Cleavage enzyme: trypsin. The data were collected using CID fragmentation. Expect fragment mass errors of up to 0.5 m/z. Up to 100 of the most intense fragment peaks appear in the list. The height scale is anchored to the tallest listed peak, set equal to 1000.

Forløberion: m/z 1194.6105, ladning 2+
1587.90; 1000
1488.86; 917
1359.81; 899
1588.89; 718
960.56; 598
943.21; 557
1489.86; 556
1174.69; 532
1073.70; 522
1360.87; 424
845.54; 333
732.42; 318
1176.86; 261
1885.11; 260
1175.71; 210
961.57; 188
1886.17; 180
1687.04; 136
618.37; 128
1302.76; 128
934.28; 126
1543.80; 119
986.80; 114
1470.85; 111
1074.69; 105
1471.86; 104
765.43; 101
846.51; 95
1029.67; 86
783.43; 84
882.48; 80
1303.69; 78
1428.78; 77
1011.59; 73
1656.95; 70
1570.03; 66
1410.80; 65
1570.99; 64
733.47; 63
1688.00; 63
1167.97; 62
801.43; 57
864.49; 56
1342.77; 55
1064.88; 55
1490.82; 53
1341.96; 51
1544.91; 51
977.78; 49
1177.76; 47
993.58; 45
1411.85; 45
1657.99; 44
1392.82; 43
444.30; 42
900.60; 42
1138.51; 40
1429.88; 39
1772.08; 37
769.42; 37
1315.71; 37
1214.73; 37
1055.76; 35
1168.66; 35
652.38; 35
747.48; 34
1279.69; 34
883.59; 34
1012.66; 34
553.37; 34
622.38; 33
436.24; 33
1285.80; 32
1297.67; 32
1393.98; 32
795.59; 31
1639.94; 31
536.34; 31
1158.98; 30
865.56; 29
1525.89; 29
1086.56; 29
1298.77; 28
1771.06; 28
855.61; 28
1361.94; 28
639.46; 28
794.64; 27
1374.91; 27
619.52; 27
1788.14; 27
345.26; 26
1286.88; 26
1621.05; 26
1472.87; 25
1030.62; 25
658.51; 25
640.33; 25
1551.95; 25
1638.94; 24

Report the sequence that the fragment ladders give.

The neutral mass is 2387.206 Da for the 2+ precursor at m/z 1194.6105.

y ladder (C-terminus first), start = water + proton (19.018):
y? 345.26: +326.24 = a mass that would fit Y + Y
y? 444.30: +99.04 = V
y? 618.37: +174.07 = a mass that would fit S + S
y? 732.42: +114.05 = N
y? 845.54: +113.12 = L/I
y? 960.56: +115.02 = D
y? 1073.70: +113.14 = L/I
y? 1174.69: +100.99 = T
y? 1302.76: +128.07 = K/Q
y? 1359.81: +57.05 = G
y? 1488.86: +129.05 = E
y? 1587.90: +99.04 = V
y? 1687.04: +99.14 = V
y? 1788.14: +101.10 = T
y? 1885.11: +96.97 = P
Whole peptide (MH+) minus the last y ion: 503.10 = residues not identified by this step

b fragments, read from the N-terminus, starting with one proton (1.007):
b? 801.43: +800.42 = residues not identified by this step
b? 900.60: +99.17 = V
b? 1029.67: +129.07 = E
b? 1086.56: +56.89 = G
b? 1214.73: +128.17 = K/Q
b? 1315.71: +100.98 = T
b? 1428.78: +113.07 = L/I
b? 1543.80: +115.02 = D
b? 1656.95: +113.15 = L/I

Putting the steps together: (503.10 Da)PTVVEG(K/Q)TLDLN(174.07 Da)V(326.24 Da). This is not a full sequence. Read L as L or I.

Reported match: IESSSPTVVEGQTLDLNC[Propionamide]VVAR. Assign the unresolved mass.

IESSS weighs 503.223, for the gap of 503.10.
C[Propionamide] weighs 174.046, for the gap of 174.07.
VAR weighs 326.207, for the gap of 326.24.
The whole peptide comes to 2387.200 Da, against 2387.206 measured.

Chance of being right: 90%
Fragment ions:
- y3+ +VAR, 345.26
- y4+ +V, 444.30
- y5+ +C[Propionamide], 618.37
- y6+ +N, 732.42
- y7+ +L, 845.54
- y8+ +D, 960.56
- y9+ +L, 1073.70
- y10+ +T, 1174.69
- y11+ +Q, 1302.76
- y12+ +G, 1359.81
- y13+ +E, 1488.86
- y14+ +V, 1587.90
- y14++, 794.64
- y15+ +V, 1687.04
- y16+ +T, 1788.14
- y17+ +P, 1885.11
- y17++, 943.21
- y18++ +S, 986.80
- b8+, 801.43
- b9+ +V, 900.60
- b10+ +E, 1029.67
- b11+ +G, 1086.56
- b12+ +Q, 1214.73
- b13+ +T, 1315.71
- b14+ +L, 1428.78
- b15+ +D, 1543.80
- b16+ +L, 1656.95
- y11-NH3+, 1285.80
- y12-NH3+, 1342.77
- y13-H2O+, 1470.85
- y17-H2O++, 934.28
- b8-H2O+, 783.43
- b9-H2O+, 882.48
- b10-H2O+, 1011.59
- b13-H2O+, 1297.67
- b14-H2O+, 1410.80
- b15-H2O+, 1525.89
- b16-H2O+, 1638.94
- b16-NH3+, 1639.94
- y5+ isotope, 619.52
- y6+ isotope, 733.47
- y7+ isotope, 846.51
- b9-H2O+ isotope, 883.59
- y8+ isotope, 961.57
- b10-H2O+ isotope, 1012.66
- b10+ isotope, 1030.62
- y9+ isotope, 1074.69
- y10+ isotope, 1175.71
- y11-NH3+ isotope, 1286.88
- y11+ isotope, 1303.69
- y12+ isotope, 1360.87
- b14+ isotope, 1429.88
- y13-H2O+ isotope, 1471.86
- y13+ isotope, 1489.86
- b15+ isotope, 1544.91
- y14+ isotope, 1588.89
- b16+ isotope, 1657.99
- y15+ isotope, 1688.00
- y17+ isotope, 1886.17